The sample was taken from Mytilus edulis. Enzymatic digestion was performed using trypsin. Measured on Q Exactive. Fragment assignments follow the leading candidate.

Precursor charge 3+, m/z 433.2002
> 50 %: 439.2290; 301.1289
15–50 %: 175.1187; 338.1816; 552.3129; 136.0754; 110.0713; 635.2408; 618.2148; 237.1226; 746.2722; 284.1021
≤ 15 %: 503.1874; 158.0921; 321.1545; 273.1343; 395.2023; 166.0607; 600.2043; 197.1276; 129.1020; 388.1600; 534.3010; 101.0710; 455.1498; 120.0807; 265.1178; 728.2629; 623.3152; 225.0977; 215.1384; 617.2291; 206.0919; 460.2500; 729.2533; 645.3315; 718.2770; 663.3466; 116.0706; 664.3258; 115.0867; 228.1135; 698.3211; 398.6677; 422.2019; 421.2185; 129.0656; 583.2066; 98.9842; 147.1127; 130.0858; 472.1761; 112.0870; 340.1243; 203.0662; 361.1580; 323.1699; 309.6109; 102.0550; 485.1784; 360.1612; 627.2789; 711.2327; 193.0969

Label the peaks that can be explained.
175.1187 [y1 +R] | 338.1816 [y2 +Y] | 439.2290 [y3 +T] | 552.3129 [y4 +L] | 301.1289 [b2 +YH] | 388.1600 [b3 +S] | 503.1874 [b4 +D] | 618.2148 [b5 +D] | 309.6109 [b5^2+] | 746.2722 [b6 +Q] | 158.0921 [y1-NH3] | 321.1545 [y2-NH3] | 421.2185 [y3-H2O] | 422.2019 [y3-NH3] | 534.3010 [y4-H2O] | 663.3466 [y5-NH3] | 485.1784 [b4-H2O] | 600.2043 [b5-H2O] | 728.2629 [b6-H2O] | 729.2533 [b6-NH3] | 273.1343 [a2] | 718.2770 [a6] | 197.1276 [int. LT-H2O] | 203.0662 [int. SD] | 215.1384 [int. LT] | 225.0977 [int. HS] | 237.1226 [int. TY-CO] | 265.1178 [int. TY] | 340.1243 [int. HSD] | 455.1498 [int. HSDD] | 101.0710 [imm Q] | 110.0713 [imm H] | 112.0870 [imm R-NH3] | 136.0754 [imm Y]

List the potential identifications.
YHSDDQLTYR
Confidence: secure
Lower-ranked matches: none